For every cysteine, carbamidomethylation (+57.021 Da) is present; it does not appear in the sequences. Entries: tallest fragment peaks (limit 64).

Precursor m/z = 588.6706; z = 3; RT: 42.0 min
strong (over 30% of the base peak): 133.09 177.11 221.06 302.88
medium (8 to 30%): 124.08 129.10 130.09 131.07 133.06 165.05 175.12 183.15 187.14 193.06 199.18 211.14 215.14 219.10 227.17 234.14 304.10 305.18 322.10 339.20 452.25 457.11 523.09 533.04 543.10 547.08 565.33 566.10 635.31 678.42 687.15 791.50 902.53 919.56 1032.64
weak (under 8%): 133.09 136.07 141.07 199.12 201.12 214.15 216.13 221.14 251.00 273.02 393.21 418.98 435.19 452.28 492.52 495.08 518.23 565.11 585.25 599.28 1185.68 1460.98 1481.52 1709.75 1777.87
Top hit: GM(+31.99)TLVTPLQLLLFASK, 85%
Theoretical neutral mass: 1762.9903 Da
Intensity explained: 35%
Protein's organism: Mus musculus
Measured neutral mass: 1762.990 Da
Stretches of unproven order: G1-M2, V5-T6, S15-K16
Fragment ions: 129.10 y(1)-18, 130.09 y(1)-17, 193.06 a(2), 216.13 y(2)-18, 221.06 b(2), 234.14 y(2), 304.10 b(3)-18, 305.18 y(3), 322.10 b(3), 339.20 PLQ internal, 435.19 b(4), 452.25 y(4), 452.28 PLQL internal, 565.33 y(5), 635.31 b(6), 678.42 y(6), 791.50 y(7), 902.53 y(8)-17, 919.56 y(8), 1032.64 y(9)

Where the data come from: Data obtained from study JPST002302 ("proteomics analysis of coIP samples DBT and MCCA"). The material is from Mus musculus. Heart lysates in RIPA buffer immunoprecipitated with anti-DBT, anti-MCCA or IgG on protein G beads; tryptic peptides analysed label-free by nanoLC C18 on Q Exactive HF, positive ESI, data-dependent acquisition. Experimental condition: treatment: anti-DBT antibody pull-down. The sample was digested using trypsin. Fragmentation mode: HCD.